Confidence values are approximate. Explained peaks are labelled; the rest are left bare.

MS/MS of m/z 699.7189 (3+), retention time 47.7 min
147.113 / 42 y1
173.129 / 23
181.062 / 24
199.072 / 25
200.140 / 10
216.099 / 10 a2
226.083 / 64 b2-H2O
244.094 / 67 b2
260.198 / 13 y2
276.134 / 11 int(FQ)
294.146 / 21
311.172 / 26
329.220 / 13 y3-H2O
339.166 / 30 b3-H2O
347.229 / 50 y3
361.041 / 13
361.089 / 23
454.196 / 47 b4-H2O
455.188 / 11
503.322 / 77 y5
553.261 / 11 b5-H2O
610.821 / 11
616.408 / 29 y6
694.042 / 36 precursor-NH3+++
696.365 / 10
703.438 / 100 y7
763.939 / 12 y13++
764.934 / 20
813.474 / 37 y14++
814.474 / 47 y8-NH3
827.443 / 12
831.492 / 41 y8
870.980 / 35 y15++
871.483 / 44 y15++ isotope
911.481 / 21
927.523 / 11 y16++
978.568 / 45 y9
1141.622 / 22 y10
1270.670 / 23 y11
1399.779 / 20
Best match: ENLDVKKEYFQSLGVSIK, probability 0.99
Mods: none | Chemical formula: C95H153N23O30 | Monoisotopic mass: 2096.1154 Da | Error: +9.3 ppm | Share of listed intensity explained: 77% | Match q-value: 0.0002 | Order taken from the database: E1-N2, G14-V15

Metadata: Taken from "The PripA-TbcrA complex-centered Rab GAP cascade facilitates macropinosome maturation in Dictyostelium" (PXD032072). In terms of species, the sample is from Dictyostelium discoideum. Enzyme: trypsin. Mass spectrometer Q Exactive, fragmentation HCD.